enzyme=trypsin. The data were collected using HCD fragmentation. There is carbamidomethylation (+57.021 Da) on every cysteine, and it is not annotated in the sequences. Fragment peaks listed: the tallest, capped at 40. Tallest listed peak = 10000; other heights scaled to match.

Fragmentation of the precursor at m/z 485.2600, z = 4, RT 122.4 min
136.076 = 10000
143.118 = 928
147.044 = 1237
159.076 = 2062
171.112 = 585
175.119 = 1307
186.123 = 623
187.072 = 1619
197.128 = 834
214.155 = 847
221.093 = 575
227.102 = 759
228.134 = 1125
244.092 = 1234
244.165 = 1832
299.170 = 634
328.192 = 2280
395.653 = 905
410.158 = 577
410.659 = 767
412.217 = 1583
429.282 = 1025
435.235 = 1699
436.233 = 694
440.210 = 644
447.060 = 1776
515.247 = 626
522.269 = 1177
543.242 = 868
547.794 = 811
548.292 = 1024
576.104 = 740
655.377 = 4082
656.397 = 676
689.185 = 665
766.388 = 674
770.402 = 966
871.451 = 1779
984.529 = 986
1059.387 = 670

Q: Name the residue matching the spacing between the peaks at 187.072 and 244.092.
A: gap=57.020; residue=glycine (G); residue mass=57.021

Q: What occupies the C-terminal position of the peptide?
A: K = lysine.

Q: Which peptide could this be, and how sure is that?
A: DAGEGLLAVQITDPEGKPK, near certain, 99%

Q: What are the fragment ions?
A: [(244.165, "y2"), (429.282, "y4"), (655.377, "y6"), (328.192, "y6^2"), (770.402, "y7"), (871.451, "y8"), (436.233, "y8^2"), (984.529, "y9"), (187.072, "b2"), (244.092, "b3"), (543.242, "b6"), (547.794, "y10-H2O^2"), (548.292, "y10-NH3^2"), (159.076, "a2"), (515.247, "a6"), (299.170, "AVQ internal"), (412.217, "PEGK internal")]

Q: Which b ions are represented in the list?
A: b2, b3 and b6.